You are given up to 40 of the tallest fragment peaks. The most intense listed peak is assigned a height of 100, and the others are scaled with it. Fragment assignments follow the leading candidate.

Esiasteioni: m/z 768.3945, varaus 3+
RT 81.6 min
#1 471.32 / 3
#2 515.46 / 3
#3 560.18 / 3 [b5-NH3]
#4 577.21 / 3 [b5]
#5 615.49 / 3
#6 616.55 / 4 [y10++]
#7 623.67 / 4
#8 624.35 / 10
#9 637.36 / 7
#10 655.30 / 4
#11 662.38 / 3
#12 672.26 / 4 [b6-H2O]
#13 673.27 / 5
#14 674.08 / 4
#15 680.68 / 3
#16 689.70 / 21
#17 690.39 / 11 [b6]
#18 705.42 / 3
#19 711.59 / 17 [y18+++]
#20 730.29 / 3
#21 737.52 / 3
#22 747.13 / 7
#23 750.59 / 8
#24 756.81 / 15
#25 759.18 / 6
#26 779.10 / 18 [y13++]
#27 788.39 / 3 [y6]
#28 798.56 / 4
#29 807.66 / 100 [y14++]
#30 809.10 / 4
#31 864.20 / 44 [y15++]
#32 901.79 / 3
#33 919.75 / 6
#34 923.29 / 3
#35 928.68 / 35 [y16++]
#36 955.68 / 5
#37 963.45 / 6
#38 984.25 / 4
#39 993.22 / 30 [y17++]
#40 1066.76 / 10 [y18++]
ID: GNFEEIGPLDSDLKPRKTTW - 0.99
Mods: none; Chemical formula: C103H159N27O33; Theoretical neutral mass: 2302.1594 Da; Error: +1.0 ppm; Bond coverage: 8 of 19; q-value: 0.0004; Source protein: Retinoid-inducible serine carboxypeptidase (SCPEP1, Q9HB40); Residues: 86-105; Protein's organism: Homo sapiens; Precursor neutral mass: 2302.162 Da; Residues the ladder does not order: G1-N2, P8-D10, S11-K14, P15-W20

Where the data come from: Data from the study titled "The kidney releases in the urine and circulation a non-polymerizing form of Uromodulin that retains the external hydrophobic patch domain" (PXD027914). Sample from Homo sapiens. Sample details: method: Orbitrap Fusion Lumos, chymotrypsin digest, CID. The peptides come from proteins digested with chymotrypsin. The experiment used CID for fragmentation. Fragment m/z values are accurate only to about 0.5.